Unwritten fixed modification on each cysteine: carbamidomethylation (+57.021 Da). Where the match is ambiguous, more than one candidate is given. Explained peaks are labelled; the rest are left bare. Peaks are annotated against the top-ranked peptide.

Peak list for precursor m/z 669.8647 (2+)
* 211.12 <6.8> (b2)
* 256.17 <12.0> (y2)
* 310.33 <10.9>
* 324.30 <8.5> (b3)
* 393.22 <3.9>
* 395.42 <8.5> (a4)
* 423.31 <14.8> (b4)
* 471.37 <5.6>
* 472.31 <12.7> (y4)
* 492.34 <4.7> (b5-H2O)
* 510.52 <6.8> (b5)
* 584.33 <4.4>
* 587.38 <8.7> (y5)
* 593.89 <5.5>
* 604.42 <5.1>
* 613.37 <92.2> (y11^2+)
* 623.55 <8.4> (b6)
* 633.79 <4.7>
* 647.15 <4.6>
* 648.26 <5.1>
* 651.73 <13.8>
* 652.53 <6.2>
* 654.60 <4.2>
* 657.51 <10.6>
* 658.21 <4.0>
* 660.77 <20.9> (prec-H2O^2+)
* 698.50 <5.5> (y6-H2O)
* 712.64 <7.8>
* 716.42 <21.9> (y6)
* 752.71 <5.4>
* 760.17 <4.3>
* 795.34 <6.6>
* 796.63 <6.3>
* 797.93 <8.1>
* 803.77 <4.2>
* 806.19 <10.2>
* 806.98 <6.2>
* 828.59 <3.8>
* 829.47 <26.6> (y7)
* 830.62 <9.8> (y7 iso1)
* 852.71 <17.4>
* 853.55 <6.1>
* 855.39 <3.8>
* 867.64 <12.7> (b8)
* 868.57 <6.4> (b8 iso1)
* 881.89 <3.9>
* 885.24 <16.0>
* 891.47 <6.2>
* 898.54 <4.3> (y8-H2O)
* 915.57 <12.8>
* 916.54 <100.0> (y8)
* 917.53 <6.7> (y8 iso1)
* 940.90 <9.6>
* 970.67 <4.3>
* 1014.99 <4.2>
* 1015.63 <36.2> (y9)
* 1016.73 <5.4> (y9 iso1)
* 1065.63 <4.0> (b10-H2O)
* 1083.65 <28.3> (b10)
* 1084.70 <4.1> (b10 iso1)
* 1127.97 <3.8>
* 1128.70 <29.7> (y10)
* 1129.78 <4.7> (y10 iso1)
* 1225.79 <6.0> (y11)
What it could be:
- LPLVSLEDTDTK[Label:13C(6)15N(2)] [99%]
Modifications: a heavy SILAC label on K12
Calculated monoisotopic mass: 1337.7170 Da
Mass error: -1.6 ppm
Share of listed intensity explained: 68%
Taxon: Staphylococcus aureus
Precursor neutral mass: 1337.715 Da

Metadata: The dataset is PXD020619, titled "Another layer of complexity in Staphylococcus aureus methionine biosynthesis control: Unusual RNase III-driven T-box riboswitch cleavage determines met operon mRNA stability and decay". The sample analysed here came from Staphylococcus aureus subsp. aureus str. Newman. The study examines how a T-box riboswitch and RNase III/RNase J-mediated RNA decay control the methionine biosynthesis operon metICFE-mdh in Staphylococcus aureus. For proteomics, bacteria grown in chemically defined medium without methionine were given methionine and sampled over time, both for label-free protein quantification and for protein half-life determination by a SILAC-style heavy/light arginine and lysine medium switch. Protein digestion was performed with trypsin. Precursors were fragmented using CID. The fragment scans are low resolution (about ±0.5 m/z).